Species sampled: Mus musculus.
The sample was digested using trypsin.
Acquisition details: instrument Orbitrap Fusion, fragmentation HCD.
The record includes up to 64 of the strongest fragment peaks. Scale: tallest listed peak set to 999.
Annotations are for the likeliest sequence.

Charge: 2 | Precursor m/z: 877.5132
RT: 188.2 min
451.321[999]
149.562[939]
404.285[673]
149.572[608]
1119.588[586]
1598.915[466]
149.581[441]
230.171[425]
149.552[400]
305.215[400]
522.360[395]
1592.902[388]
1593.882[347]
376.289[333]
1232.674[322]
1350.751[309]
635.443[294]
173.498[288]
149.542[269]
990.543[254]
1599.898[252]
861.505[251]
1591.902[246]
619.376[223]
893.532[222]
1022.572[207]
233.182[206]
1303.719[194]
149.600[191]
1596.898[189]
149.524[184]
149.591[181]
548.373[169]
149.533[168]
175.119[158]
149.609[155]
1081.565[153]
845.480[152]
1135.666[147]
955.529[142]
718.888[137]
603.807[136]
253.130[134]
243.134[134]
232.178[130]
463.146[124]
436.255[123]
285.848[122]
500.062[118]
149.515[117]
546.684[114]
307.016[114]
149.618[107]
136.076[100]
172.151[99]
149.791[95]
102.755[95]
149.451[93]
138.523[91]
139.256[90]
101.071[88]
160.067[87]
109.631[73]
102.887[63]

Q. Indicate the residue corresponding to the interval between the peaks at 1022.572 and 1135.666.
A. Here the gap is 113.094, a match for leucine or isoleucine (L/I) with its residue mass of 113.084.

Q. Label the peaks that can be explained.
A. 451.321: y1 +K[TMTpro], 522.360: y2 +A, 635.443: y3 +L, 893.532: y5 +EE, 1022.572: y6 +E, 1135.666: y7 +L, 1350.751: y9 +SQ, 404.285: b1 +[TMTpro]-V, 619.376: b3 +SQ, 861.505: b5 +LE, 990.543: b6 +E, 1119.588: b7 +E, 1232.674: b8 +L, 1303.719: b9 +A, 376.289: a1, 101.071: imm. Q, 305.215: cleaved tag

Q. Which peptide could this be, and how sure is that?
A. [TMTpro]-VSQLEEELAK[TMTpro] - almost certain

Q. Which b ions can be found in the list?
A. b1, b3, b5, b6, b7, b8 and b9.